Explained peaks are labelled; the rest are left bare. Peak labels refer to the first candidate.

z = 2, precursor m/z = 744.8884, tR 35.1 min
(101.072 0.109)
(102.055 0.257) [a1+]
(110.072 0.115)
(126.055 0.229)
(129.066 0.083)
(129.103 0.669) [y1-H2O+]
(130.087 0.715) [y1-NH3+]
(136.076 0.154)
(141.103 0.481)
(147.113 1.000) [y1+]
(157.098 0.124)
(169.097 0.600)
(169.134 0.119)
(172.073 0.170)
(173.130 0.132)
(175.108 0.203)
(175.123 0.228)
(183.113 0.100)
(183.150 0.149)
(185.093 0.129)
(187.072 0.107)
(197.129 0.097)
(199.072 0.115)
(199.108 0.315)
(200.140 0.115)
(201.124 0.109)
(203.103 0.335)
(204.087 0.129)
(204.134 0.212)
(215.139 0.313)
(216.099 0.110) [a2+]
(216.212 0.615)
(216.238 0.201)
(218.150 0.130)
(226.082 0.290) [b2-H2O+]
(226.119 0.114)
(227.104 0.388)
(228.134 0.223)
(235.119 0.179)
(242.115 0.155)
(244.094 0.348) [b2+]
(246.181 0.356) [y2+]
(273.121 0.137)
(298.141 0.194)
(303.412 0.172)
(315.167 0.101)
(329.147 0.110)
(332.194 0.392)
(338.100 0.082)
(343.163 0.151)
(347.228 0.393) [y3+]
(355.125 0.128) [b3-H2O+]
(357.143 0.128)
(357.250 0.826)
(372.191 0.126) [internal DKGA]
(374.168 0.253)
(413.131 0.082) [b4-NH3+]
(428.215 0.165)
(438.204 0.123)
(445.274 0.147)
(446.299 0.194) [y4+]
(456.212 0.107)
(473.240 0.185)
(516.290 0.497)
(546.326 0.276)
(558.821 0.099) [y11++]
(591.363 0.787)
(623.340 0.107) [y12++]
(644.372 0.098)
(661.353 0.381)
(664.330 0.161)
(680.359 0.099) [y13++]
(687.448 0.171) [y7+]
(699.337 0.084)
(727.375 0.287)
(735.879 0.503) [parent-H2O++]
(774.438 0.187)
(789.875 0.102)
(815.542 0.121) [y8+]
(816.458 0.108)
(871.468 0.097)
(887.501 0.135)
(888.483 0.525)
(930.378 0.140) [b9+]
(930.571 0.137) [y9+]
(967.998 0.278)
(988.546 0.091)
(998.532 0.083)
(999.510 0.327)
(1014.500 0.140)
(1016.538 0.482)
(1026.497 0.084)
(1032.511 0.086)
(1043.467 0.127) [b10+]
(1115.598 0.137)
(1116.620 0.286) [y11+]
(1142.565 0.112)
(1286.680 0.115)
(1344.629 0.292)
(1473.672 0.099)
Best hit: ENEGEDKGAIVTVK
Probability correct: 90%
Elemental formula: C62H105N17O25
Monoisotopic mass: 1487.7468 Da
Precursor error: +10.4 ppm
Explained intensity: 28%
Cleavages seen: 11 of 13
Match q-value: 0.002
Peptide ends: one end was not made by the enzyme

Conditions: Peptides were produced with trypsin as the protease. Spectra were acquired by HCD fragmentation.